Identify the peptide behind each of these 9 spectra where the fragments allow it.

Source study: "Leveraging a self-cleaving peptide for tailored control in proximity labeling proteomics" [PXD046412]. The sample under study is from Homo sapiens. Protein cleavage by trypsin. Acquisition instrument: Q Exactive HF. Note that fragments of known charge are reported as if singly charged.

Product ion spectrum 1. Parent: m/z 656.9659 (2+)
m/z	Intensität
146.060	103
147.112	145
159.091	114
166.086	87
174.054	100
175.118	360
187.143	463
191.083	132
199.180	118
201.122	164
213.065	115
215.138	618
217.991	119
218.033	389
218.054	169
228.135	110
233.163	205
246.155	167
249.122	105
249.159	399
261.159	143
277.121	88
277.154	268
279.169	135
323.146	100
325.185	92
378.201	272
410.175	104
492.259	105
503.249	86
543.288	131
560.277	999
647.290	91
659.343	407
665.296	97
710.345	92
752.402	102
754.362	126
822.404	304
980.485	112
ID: no confident match
Precursor neutral mass: 1311.917 Da

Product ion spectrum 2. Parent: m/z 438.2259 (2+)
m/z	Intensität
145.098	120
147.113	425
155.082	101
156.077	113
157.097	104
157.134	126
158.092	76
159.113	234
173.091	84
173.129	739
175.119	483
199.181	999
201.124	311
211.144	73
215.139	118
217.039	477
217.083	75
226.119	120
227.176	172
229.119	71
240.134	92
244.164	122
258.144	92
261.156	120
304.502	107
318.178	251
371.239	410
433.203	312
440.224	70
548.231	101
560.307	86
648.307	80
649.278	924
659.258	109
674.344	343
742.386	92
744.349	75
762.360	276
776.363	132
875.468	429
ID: LLTDDGNK [near certain, 99%]
Bond coverage: 7 of 7 | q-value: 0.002 | Precursor neutral mass: 874.437 Da
Peak identities: 147.113: y1; 199.181: a2; 227.176: b2; 261.156: y2; 318.178: y3; 433.203: y4; 548.231: y5; 649.278: y6; 744.349: y7-H2O; 762.360: y7

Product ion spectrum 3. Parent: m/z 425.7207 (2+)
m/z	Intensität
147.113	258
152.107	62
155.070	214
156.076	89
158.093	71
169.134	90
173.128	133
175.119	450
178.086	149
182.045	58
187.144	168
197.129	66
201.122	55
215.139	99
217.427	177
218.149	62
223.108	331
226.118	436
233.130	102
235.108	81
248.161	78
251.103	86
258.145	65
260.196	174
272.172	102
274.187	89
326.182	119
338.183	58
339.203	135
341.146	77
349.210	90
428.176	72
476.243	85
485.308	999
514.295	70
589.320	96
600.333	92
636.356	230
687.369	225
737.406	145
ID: YSDPQIK [likely, 80%]
Precursor neutral mass: 849.427 Da
Peak identities: 147.113: y1; 223.108: a2; 251.103: b2; 260.196: y2; 339.203: internal PQI; 341.146: internal DPQ; 428.176: internal SDPQ; 485.308: y4; 600.333: y5; 687.369: y6

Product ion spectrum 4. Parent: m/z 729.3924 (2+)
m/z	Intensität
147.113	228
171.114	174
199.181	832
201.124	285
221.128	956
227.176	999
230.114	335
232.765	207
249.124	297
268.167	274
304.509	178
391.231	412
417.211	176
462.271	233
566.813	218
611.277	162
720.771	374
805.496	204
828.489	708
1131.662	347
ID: TFFSFPAVVAPFK [likely, 80%]
Precursor neutral mass: 1456.770 Da
Peak identities: 147.113: y1; 221.128: a2; 249.124: b2; 268.167: internal PAV; 391.231: y3; 462.271: y4; 828.489: y8

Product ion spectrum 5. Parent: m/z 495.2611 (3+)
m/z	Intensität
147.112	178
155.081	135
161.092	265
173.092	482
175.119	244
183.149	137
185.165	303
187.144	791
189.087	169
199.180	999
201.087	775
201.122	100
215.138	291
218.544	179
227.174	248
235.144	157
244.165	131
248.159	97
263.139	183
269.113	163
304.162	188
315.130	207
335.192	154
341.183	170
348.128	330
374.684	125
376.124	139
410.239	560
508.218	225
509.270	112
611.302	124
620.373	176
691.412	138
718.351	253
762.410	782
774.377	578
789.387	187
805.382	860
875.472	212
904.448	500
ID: not identified
Precursor neutral mass: 1482.761 Da

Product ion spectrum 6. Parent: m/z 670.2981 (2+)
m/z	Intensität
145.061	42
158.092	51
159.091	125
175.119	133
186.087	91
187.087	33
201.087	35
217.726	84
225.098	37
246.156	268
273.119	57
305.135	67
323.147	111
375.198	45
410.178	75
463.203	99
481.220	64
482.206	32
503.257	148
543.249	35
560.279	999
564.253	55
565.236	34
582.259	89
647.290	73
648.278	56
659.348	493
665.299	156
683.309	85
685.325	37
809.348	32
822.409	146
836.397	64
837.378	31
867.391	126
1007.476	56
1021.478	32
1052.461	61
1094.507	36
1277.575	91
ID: unidentified
Precursor neutral mass: 1338.582 Da

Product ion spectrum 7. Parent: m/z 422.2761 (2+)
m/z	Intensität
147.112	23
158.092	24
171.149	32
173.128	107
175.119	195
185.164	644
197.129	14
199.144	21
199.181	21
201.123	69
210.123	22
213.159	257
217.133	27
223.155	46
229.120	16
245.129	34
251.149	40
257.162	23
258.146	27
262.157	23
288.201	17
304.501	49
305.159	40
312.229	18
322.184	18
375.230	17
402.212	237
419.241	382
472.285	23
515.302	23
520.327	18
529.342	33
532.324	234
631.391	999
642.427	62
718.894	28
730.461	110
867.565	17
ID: LVVLPFR [near certain, 98%]
Bond coverage: 6 of 6 | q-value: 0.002 | Precursor neutral mass: 842.538 Da
Peak identities: 158.092: y1-NH3; 171.149: internal VV-CO; 175.119: y1; 185.164: a2; 199.144: internal VV; 213.159: b2; 217.133: internal PF-CO; 245.129: internal PF; 305.159: y2-NH3; 312.229: b3; 322.184: y2; 402.212: y3-NH3; 419.241: y3; 515.302: y4-NH3; 532.324: y4; 631.391: y5; 730.461: y6

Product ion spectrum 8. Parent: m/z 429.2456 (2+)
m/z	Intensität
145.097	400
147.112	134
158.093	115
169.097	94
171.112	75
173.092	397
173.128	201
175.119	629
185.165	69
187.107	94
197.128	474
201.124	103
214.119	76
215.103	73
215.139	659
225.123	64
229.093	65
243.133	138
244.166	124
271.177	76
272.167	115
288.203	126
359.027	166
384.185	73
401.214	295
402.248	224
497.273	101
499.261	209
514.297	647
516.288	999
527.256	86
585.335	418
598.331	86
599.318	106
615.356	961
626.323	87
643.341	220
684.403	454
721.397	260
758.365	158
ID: EIVNNIR [very likely, 85%]
Bond coverage: 5 of 6 | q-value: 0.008 | Precursor neutral mass: 856.477 Da
Peak identities: 158.093: y1-NH3; 175.119: y1; 214.119: internal VN; 215.139: a2; 225.123: b2-H2O; 229.093: internal NN; 243.133: b2; 271.177: y2-NH3; 288.203: y2; 402.248: y3; 499.261: y4-NH3; 516.288: y4; 598.331: y5-NH3; 615.356: y5

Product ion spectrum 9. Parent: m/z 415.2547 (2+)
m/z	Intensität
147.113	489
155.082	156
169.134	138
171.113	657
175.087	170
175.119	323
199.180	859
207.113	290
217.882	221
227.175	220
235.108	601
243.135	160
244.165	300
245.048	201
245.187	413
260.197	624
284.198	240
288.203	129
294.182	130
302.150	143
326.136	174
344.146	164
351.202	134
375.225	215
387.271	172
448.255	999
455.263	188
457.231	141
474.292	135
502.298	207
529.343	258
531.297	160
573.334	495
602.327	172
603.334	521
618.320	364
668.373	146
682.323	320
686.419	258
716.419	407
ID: LLEVDLK [toss-up, 60%]; alternatively ILEVDLK [long shot, 35%]
Precursor neutral mass: 828.495 Da
Peak identities (best match): 147.113: y1; 199.180: a2; 227.175: b2; 260.197: y2; 326.136: internal EVD-H2O; 344.146: internal EVD; 375.225: y3; 457.231: internal LEVD; 474.292: y4; 603.334: y5; 716.419: y6